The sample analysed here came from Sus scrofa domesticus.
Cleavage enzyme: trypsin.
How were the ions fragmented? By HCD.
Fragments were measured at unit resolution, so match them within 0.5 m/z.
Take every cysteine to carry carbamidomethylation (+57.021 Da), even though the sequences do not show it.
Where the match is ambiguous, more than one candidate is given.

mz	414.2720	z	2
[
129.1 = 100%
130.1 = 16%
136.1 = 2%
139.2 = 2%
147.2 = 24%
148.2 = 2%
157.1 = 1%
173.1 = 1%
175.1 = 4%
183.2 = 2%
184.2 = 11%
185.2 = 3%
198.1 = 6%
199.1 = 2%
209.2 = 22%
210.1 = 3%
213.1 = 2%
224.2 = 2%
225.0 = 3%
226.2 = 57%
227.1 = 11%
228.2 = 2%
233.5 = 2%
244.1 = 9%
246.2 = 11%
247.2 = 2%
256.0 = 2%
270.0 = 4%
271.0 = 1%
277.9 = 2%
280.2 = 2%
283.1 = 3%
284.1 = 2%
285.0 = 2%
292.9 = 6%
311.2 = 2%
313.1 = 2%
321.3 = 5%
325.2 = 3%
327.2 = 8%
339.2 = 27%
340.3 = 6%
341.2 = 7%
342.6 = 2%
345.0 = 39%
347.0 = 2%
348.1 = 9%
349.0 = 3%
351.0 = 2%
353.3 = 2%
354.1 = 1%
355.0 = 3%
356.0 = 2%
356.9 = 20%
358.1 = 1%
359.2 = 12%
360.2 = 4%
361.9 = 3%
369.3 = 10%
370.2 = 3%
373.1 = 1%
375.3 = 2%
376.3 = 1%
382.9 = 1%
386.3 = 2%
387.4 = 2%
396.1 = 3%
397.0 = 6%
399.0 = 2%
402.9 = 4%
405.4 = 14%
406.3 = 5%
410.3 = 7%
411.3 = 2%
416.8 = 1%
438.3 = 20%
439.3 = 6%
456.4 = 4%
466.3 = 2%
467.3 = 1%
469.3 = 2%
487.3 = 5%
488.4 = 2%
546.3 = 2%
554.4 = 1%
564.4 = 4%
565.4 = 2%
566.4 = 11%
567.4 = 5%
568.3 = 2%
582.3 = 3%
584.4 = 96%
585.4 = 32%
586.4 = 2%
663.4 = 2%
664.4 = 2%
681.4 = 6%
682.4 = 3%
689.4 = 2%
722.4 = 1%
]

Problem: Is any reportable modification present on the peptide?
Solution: The answer is no.

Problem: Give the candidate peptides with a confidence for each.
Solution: DKPKIVK
Confidence in the match: confident, 99%

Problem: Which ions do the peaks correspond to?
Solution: y(1)-H2O 129.1 | y(1) 147.2 | b(2)-H2O 226.2 | b(2) 244.1 | y(2) 246.2 | a(3) 313.1 | y(6)²⁺ 356.9 | y(3) 359.2 | y(3) 13C 360.2 | precursor-H2O²⁺ 405.4 | b(4) 469.3 | y(4) 487.3 | y(4) 13C 488.4 | b(5)-H2O 564.4 | y(5)-H2O 566.4 | b(5) 582.3 | y(5) 584.4 | y(5) 13C 585.4 | b(6)-H2O 663.4 | b(6) 681.4 | b(6) 13C 682.4

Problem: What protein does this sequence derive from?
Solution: Beta-2-microglobulin (B2M, Q07717), residues 107 to 113 (not unique: other genes encoding it, 8).

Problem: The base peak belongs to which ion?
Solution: The m/z 129.1 peak is y(1)-H2O, meaning the last residue (K), charge 1+ after loss of water.

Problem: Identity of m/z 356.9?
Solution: The signal at m/z 356.9 is annotated y(6)²⁺: the last 6 residues (KPKIVK), charge 2+.